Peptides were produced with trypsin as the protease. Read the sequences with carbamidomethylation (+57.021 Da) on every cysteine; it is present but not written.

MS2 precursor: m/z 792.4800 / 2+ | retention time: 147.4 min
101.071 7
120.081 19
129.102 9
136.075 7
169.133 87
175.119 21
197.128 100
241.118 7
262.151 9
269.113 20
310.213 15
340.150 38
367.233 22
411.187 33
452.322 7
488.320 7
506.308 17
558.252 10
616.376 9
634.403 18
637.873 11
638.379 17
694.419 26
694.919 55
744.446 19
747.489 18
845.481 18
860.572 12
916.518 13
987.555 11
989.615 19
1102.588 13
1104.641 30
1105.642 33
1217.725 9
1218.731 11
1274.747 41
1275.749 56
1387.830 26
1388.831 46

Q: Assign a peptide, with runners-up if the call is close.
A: PVIGLDELLKFIAR (0.99)

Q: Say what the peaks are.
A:
ion	m/z
y1+	175.119
y4+	506.308
y5+	634.403
y6+	747.489
y7+	860.572
y8+	989.615
y9+	1104.641
y10+	1217.725
y11+	1274.747
y11++	637.873
y12+	1387.830
y12++	694.419
b2+	197.128
b3+	310.213
b4+	367.233
a2+	169.133
imm(F)	120.081
y9+ iso1	1105.642
y10+ iso1	1218.731
y11+ iso1	1275.749

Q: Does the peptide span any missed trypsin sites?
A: Yes, 1; the enzyme did not cut after K10.

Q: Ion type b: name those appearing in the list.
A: b2, b3 and b4.

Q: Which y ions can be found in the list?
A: y1, y4, y5, y6, y7, y8, y9, y10, y11 and y12.

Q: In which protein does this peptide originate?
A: Sarcoplasmic/endoplasmic reticulum calcium ATPase 1 (Atp2a1, Q8R429), residues 976 to 989.